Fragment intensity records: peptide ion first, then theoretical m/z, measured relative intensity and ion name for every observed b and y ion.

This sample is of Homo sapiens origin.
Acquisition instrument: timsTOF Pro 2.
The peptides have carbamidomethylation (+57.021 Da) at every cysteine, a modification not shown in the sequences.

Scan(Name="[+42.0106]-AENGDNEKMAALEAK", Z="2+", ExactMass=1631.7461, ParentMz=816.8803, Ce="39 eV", mz=np.array([218.150, 347.193, 357.140, 414.162, 460.277, 531.314, 602.351, 733.391, 772.274, 861.486, 990.529, 1031.410, 1102.447, 1104.572, 1173.484, 1276.620, 1415.611]), abundance=np.array([265, 650, 265, 265, 277, 301, 999, 313, 277, 241, 132, 120, 241, 120, 120, 144, 421]), ion=["y2", "y3", "b3", "b4", "y4", "y5", "y6", "y7", "b7", "y8", "y9", "b9", "b10", "y10", "b11", "y12", "b13"])

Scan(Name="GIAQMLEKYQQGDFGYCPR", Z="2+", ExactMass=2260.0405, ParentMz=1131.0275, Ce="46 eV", mz=np.array([272.172, 501.249, 652.287, 743.376, 799.356, 971.404, 1462.699, 1647.722]), abundance=np.array([753, 639, 999, 393, 377, 835, 442, 164]), ion=["y2", "b5", "y5", "b7", "y6", "y8", "b13", "y13"])

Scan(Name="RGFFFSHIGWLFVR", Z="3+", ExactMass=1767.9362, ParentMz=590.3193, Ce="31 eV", mz=np.array([440.217, 534.340, 618.309, 655.335, 777.441, 778.414, 890.525]), abundance=np.array([999, 172, 207, 224, 586, 344, 413]), ion=["b7++", "y4", "b10++", "b5", "y6", "y12++", "y7"])

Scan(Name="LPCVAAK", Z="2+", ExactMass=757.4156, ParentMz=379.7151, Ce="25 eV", mz=np.array([147.113, 289.187, 371.175, 388.255, 470.243, 541.280, 548.286, 645.339]), abundance=np.array([666, 266, 175, 999, 83, 433, 641, 400]), ion=["y1", "y3", "b3", "y4", "b4", "b5", "y5", "y6"])

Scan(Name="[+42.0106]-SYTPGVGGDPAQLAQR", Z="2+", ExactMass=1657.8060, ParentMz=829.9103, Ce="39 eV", mz=np.array([293.113, 303.178, 374.215, 394.161, 487.299, 491.214, 548.235, 615.357, 647.304, 686.394, 704.325, 761.346, 783.447, 876.373, 898.474, 955.496, 1012.517, 1044.463, 1111.585, 1168.607, 1265.660, 1285.606, 1366.707]), abundance=np.array([312, 300, 674, 837, 699, 487, 674, 275, 512, 362, 350, 762, 999, 487, 500, 562, 724, 137, 624, 524, 874, 325, 412]), ion=["b2", "y2", "y3", "b3", "y4", "b4", "b5", "y5", "b6", "y6", "b7", "b8", "y7", "b9", "y8", "y9", "y10", "b11", "y11", "y12", "y13", "b13", "y14"])

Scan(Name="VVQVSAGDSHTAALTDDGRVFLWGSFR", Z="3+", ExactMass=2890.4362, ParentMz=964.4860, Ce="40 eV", mz=np.array([322.187, 327.203, 426.271, 513.303, 584.340, 612.835, 641.362, 670.349, 756.389, 765.404, 778.386, 870.447, 940.958, 980.480, 1025.019, 1064.027, 1068.535, 1126.048, 1154.559, 1190.078, 1223.601, 1224.664, 1233.594, 1283.128, 1339.691, 1347.157]), abundance=np.array([730, 644, 376, 451, 849, 387, 107, 999, 129, 430, 548, 666, 859, 666, 129, 398, 118, 258, 161, 129, 236, 107, 569, 107, 430, 419]), ion=["y2", "b3", "b4", "b5", "b6", "y10++", "b7", "y11++", "b8", "y6", "y13++", "y15++", "b19++", "b10", "y18++", "b21++", "y19++", "y20++", "y21++", "y22++", "b13", "y10", "y23++", "y24++", "y11", "y25++"])